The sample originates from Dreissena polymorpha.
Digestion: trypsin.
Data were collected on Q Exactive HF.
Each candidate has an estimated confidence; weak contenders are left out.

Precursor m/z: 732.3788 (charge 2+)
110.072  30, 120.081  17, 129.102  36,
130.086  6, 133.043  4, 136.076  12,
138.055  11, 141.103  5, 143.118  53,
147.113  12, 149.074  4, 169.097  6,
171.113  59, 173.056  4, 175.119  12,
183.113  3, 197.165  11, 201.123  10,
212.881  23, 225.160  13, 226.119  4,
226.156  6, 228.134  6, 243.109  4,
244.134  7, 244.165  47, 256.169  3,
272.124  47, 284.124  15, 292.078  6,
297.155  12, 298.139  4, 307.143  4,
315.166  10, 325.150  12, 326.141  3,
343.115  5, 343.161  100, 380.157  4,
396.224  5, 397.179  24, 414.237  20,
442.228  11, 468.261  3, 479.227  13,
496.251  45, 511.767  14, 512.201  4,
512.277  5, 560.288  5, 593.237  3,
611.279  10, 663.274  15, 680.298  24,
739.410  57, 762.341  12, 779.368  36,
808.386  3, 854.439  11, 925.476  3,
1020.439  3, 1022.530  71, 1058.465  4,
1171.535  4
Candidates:
  AVGDVPADPNNAVPK (confidence 99%)
Modifications: none; Monoisotopic mass: 1462.7416 Da; Error: +1.0 ppm; Share of listed intensity explained: 63%; Bonds covered: 9 of 14; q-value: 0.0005; Organism: Dreissena polymorpha; Residues the ladder does not order: A1-V2, P9-V13
Identified fragments:
129.102	y1-H2O+
130.086	y1-NH3+
141.103	int(PA-CO)
143.118	a2+
147.113	y1+
169.097	int(PA)
171.113	b2+
173.056	int(GD)
226.156	y2-H2O+
228.134	b3+
244.165	y2+
272.124	int(VGD)
284.124	int(PAD)
315.166	a4+
325.150	b4-H2O+
343.161	b4+
414.237	a5+
442.228	b5+
496.251	int(PNNAV)
511.767	y10++
739.410	y7+
854.439	y8+
925.476	y9+
1022.530	y10+